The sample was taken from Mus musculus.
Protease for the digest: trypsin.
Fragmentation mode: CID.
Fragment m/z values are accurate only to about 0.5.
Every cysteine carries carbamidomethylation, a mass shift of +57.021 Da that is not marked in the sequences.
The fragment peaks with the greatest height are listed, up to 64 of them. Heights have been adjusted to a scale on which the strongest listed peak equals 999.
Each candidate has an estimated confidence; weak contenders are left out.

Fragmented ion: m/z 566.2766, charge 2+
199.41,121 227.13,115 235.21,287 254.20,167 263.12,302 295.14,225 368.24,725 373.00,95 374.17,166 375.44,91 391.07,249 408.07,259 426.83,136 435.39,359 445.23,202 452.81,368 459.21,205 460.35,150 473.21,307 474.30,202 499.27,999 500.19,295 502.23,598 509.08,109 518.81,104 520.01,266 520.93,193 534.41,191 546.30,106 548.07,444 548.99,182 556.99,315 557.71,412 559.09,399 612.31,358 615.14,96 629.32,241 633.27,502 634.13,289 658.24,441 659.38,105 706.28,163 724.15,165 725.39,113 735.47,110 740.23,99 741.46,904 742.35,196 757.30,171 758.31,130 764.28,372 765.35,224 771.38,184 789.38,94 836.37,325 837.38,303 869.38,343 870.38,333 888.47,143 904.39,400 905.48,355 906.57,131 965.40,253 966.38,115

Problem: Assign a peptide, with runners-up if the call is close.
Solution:
#1 DFQELMNTK[Label:13C(6)], 99%

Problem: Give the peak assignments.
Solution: 254.20 = y2; 263.12 = b2; 368.24 = y3; 374.17 = b3-NH3; 391.07 = b3; 435.39 = y7++; 499.27 = y4; 500.19 = y4 isotope; 502.23 = b4-H2O; 556.99 = prec-H2O++; 612.31 = y5; 633.27 = b5; 741.46 = y6; 742.35 = y6 isotope; 764.28 = b6; 765.35 = b6 isotope; 869.38 = y7

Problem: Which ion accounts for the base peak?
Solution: Peak m/z 499.27 -> y4: the last 4 residues (MNTK), charge 1+.